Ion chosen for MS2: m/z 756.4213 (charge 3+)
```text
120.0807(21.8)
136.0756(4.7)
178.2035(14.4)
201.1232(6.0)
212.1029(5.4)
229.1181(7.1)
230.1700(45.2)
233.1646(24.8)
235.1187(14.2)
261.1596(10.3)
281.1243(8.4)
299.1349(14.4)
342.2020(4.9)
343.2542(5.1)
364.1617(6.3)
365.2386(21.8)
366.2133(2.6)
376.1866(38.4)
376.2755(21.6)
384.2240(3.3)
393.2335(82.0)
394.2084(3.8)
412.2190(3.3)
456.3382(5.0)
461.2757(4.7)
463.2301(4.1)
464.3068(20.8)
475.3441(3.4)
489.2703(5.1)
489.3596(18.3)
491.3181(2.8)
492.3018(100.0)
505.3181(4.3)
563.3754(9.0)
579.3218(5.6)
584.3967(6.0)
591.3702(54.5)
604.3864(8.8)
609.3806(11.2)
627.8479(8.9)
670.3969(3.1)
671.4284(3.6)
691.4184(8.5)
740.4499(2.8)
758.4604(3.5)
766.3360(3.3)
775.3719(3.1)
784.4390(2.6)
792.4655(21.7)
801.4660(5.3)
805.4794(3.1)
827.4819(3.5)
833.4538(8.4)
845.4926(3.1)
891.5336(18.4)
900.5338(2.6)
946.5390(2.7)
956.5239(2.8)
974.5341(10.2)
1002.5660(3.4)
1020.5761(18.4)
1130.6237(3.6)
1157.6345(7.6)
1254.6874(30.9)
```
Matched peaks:
376.2755,y1 +K(tmt)
489.3596,y2 +I
604.3864,y3 +D
691.4184,y4 +S
792.4655,y5 +T
891.5336,y6 +V
1020.5761,y7 +E
1157.6345,y8 +H
579.3218,y8(2+)
1254.6874,y9 +P
627.8479,y9(2+)
833.4538,y13(2+)
946.5390,y15(2+) +LI
261.1596,b2 +FI
376.1866,b3 +D
489.2703,b4 +L
1002.5660,y7-H2O
233.1646,a2
461.2757,a4
281.1243,internal-PNS-H2O
299.1349,internal-PNS
342.2020,internal-IDL
364.1617,internal-PHE
412.2190,internal-IPNS
463.2301,internal-PHEV
120.0807,imm(F)
230.1700,intact tag
Potential peptides:
  FIDLIPNSLPHEVTSDIK(tmt), 99%
Mods: a TMT 6/10/11-plex tag on K18
Matched intensity: 46%
Backbone bonds with an ion: 13 of 17
Measured neutral mass: 2266.242 Da

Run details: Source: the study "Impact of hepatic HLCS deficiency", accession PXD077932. The biological material was derived from Mus musculus. Conditions of this sample: run type: fraction series; material: liver; genotype: Hlcs floxed; time: 24 h fasted; tmt mix: eGFP-injected control and iCre-injected Hlcs liver knockout; fraction: 6. Proteins were proteolysed with trypsin. The fragmentation method was HCD, and the measurements were made on Orbitrap Fusion Lumos.